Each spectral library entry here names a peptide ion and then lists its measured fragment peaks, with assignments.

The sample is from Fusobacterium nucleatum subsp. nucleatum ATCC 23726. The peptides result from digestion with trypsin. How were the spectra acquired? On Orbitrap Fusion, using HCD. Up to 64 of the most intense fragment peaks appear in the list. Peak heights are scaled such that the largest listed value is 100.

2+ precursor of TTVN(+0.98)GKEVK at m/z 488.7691
Mz=112.08, RelativeIntensity=4
Mz=120.08, RelativeIntensity=3
Mz=129.10, RelativeIntensity=28, ion=y1-H2O
Mz=130.09, RelativeIntensity=45, ion=y1-NH3
Mz=147.11, RelativeIntensity=30, ion=y1
Mz=157.10, RelativeIntensity=22
Mz=159.08, RelativeIntensity=6
Mz=173.13, RelativeIntensity=18, ion=internal TV-CO
Mz=173.42, RelativeIntensity=2
Mz=173.46, RelativeIntensity=6
Mz=175.11, RelativeIntensity=63, ion=a2
Mz=183.11, RelativeIntensity=3, ion=internal TV-H2O
Mz=185.09, RelativeIntensity=38, ion=b2-H2O
Mz=186.13, RelativeIntensity=3, ion=internal GK
Mz=195.11, RelativeIntensity=5
Mz=201.12, RelativeIntensity=15, ion=internal TV
Mz=203.10, RelativeIntensity=50, ion=b2
Mz=211.15, RelativeIntensity=3
Mz=212.14, RelativeIntensity=7
Mz=215.14, RelativeIntensity=3
Mz=228.17, RelativeIntensity=2, ion=y2-H2O
Mz=229.12, RelativeIntensity=19, ion=internal EV
Mz=239.14, RelativeIntensity=3
Mz=240.14, RelativeIntensity=4
Mz=242.19, RelativeIntensity=3
Mz=243.14, RelativeIntensity=4
Mz=246.18, RelativeIntensity=23, ion=y2
Mz=260.20, RelativeIntensity=22
Mz=274.19, RelativeIntensity=6
Mz=283.14, RelativeIntensity=6
Mz=284.16, RelativeIntensity=13, ion=b3-H2O
Mz=301.15, RelativeIntensity=7, ion=internal N(+0.98)GK
Mz=315.17, RelativeIntensity=4, ion=internal GKE
Mz=338.19, RelativeIntensity=8, ion=y6^2
Mz=357.21, RelativeIntensity=10, ion=y3-H2O
Mz=375.22, RelativeIntensity=7, ion=y3
Mz=382.21, RelativeIntensity=3
Mz=387.72, RelativeIntensity=10, ion=y7^2
Mz=400.22, RelativeIntensity=6, ion=internal VN(+0.98)GK
Mz=412.19, RelativeIntensity=9
Mz=413.18, RelativeIntensity=3
Mz=414.23, RelativeIntensity=5, ion=internal GKEV
Mz=430.20, RelativeIntensity=19, ion=internal N(+0.98)GKE
Mz=438.25, RelativeIntensity=4, ion=y8^2
Mz=457.75, RelativeIntensity=8
Mz=470.29, RelativeIntensity=21
Mz=471.29, RelativeIntensity=10
Mz=501.27, RelativeIntensity=5
Mz=503.32, RelativeIntensity=3, ion=y4
Mz=511.25, RelativeIntensity=11
Mz=529.26, RelativeIntensity=35
Mz=560.34, RelativeIntensity=25, ion=y5
Mz=600.33, RelativeIntensity=3
Mz=612.33, RelativeIntensity=3
Mz=628.33, RelativeIntensity=13
Mz=657.36, RelativeIntensity=9, ion=y6-H2O
Mz=658.35, RelativeIntensity=8
Mz=675.37, RelativeIntensity=100, ion=y6
Mz=731.35, RelativeIntensity=3, ion=b7
Mz=756.43, RelativeIntensity=7, ion=y7-H2O
Mz=757.41, RelativeIntensity=4, ion=y7-NH3
Mz=774.44, RelativeIntensity=59, ion=y7
Mz=875.49, RelativeIntensity=5, ion=y8
Mz=876.51, RelativeIntensity=2
Reliability: secure

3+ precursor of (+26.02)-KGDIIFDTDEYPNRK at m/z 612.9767
Mz=155.12, RelativeIntensity=8, ion=b1
Mz=173.43, RelativeIntensity=6
Mz=189.09, RelativeIntensity=3, ion=internal DT-CO
Mz=199.07, RelativeIntensity=5, ion=internal DT-H2O
Mz=204.13, RelativeIntensity=7
Mz=217.08, RelativeIntensity=10, ion=internal DT
Mz=245.08, RelativeIntensity=6, ion=internal DE
Mz=257.66, RelativeIntensity=19, ion=y4^2
Mz=263.10, RelativeIntensity=10, ion=internal FD
Mz=265.12, RelativeIntensity=5
Mz=286.14, RelativeIntensity=3, ion=internal GDI
Mz=309.16, RelativeIntensity=3, ion=b3-H2O
Mz=310.14, RelativeIntensity=5, ion=b3-NH3
Mz=312.16, RelativeIntensity=3
Mz=314.10, RelativeIntensity=3
Mz=327.17, RelativeIntensity=12, ion=b3
Mz=339.19, RelativeIntensity=11, ion=y5^2
Mz=346.13, RelativeIntensity=8
Mz=368.21, RelativeIntensity=5, ion=internal PNR
Mz=372.17, RelativeIntensity=5
Mz=386.22, RelativeIntensity=22
Mz=394.71, RelativeIntensity=7, ion=y6-H2O^2
Mz=395.22, RelativeIntensity=7
Mz=412.25, RelativeIntensity=7, ion=a4
Mz=417.26, RelativeIntensity=8, ion=y3
Mz=422.24, RelativeIntensity=3, ion=b4-H2O
Mz=423.22, RelativeIntensity=15, ion=b4-NH3
Mz=440.25, RelativeIntensity=25, ion=b4
Mz=485.25, RelativeIntensity=4
Mz=497.28, RelativeIntensity=9, ion=y4-NH3
Mz=511.75, RelativeIntensity=6, ion=y8^2
Mz=514.31, RelativeIntensity=100, ion=y4
Mz=525.34, RelativeIntensity=12, ion=a5
Mz=536.31, RelativeIntensity=18, ion=b5-NH3
Mz=549.28, RelativeIntensity=7
Mz=553.34, RelativeIntensity=38, ion=b5
Mz=554.33, RelativeIntensity=12
Mz=572.29, RelativeIntensity=4
Mz=607.30, RelativeIntensity=4, ion=prec-NH3^3
Mz=633.84, RelativeIntensity=5
Mz=642.80, RelativeIntensity=3, ion=y10^2
Mz=653.34, RelativeIntensity=8
Mz=660.34, RelativeIntensity=5
Mz=671.35, RelativeIntensity=7
Mz=672.39, RelativeIntensity=4
Mz=677.38, RelativeIntensity=34, ion=y5
Mz=678.37, RelativeIntensity=17
Mz=683.38, RelativeIntensity=7, ion=b6-NH3
Mz=700.40, RelativeIntensity=13, ion=b6
Mz=740.40, RelativeIntensity=3
Mz=788.40, RelativeIntensity=7, ion=y6-H2O
Mz=798.40, RelativeIntensity=8, ion=b7-NH3
Mz=806.42, RelativeIntensity=24, ion=y6
Mz=815.43, RelativeIntensity=20, ion=b7
Mz=898.46, RelativeIntensity=3, ion=b8-H2O
Mz=916.48, RelativeIntensity=3, ion=b8
Mz=921.45, RelativeIntensity=17, ion=y7
Mz=1013.49, RelativeIntensity=3, ion=b9-H2O
Mz=1014.49, RelativeIntensity=4, ion=b9-NH3
Mz=1022.49, RelativeIntensity=11, ion=y8
Mz=1031.51, RelativeIntensity=17, ion=b9
Mz=1137.52, RelativeIntensity=10, ion=y9
Mz=1160.55, RelativeIntensity=11, ion=b10
Mz=1284.59, RelativeIntensity=7, ion=y10
Reliability: probable